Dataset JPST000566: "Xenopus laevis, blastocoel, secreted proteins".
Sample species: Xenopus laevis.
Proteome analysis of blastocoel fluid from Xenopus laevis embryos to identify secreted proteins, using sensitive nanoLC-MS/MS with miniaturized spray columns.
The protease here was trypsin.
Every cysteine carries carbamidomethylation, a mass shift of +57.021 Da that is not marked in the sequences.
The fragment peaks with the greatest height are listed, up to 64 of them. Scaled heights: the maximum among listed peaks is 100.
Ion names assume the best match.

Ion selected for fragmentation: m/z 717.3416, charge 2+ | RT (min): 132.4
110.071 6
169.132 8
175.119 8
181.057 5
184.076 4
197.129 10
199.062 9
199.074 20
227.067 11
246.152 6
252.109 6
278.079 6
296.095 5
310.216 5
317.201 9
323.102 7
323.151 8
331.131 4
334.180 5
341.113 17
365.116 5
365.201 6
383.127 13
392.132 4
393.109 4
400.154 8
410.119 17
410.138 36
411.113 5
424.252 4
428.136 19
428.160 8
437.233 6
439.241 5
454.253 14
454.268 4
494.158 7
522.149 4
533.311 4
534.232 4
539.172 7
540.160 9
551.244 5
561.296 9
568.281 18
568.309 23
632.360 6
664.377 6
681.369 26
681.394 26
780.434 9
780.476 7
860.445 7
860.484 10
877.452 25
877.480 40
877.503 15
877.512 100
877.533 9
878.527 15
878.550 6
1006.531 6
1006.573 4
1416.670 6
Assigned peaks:
| m/z | ion |
|---|---|
| 175.119 | y1 |
| 246.152 | y2 |
| 317.201 | y3 |
| 454.253 | y4 |
| 568.281 | y5 |
| 681.369 | y6 |
| 780.434 | y7 |
| 877.503 | y8 |
| 439.241 | y8²⁺ |
| 1006.531 | y9 |
| 227.067 | b2 |
| 341.113 | b3 |
| 428.136 | b4 |
| 437.233 | y4-NH3 |
| 551.244 | y5-NH3 |
| 664.377 | y6-NH3 |
| 860.484 | y8-NH3 |
| 323.102 | b3-H2O |
| 410.138 | b4-H2O |
| 411.113 | b4-NH3 |
| 539.172 | b5-H2O |
| 540.160 | b5-NH3 |
| 199.074 | a2 |
| 424.252 | int PVLN |
| 110.071 | imm(H) |
Proposed peptide: [-17.0265]-QDNSEPVLNHAAR (confidence 90%)
Modifications: cyclisation to pyroglutamate on the N-terminus; Mass error: -0.6 ppm; Matched intensity: 39%; Measured neutral mass: 1432.669 Da; Order not fixed by the main ion series: Q1-D2